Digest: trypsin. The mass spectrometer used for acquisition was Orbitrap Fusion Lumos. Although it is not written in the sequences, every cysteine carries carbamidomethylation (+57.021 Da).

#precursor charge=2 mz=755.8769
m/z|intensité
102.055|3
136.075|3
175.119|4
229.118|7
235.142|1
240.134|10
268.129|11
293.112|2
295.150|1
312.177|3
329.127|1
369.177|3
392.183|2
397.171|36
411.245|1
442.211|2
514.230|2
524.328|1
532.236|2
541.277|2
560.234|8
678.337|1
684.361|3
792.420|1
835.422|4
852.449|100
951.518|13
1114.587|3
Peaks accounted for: 175.119 y1, 312.177 y2, 411.245 y3, 524.328 y4, 684.361 y5, 852.449 y7, 951.518 y8, 1114.587 y9, 268.129 b3, 397.171 b4, 560.234 b5, 295.150 y2-17, 835.422 y7-17, 240.134 a3, 369.177 a4, 532.236 a5, 229.118 VE internal, 293.112 EY internal, 329.127 PAC internal, 392.183 VEY internal, 442.211 PACL internal, 541.277 PACLV internal, 678.337 PACLVH internal, 102.055 Imm-E, 136.075 Imm-Y
Suggested sequence: [Gln->pyro-Glu]-QGVEYVPACLVHR (99%)
Mods: cyclisation to pyroglutamate on the N-terminus
Molecular formula: C67H103N19O19S
Calculated mass: 1509.7398 Da
Precursor mass error: -0.4 ppm
Matched intensity: 98%
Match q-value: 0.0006
Stretches of unproven order: Q1-V3, P7-A8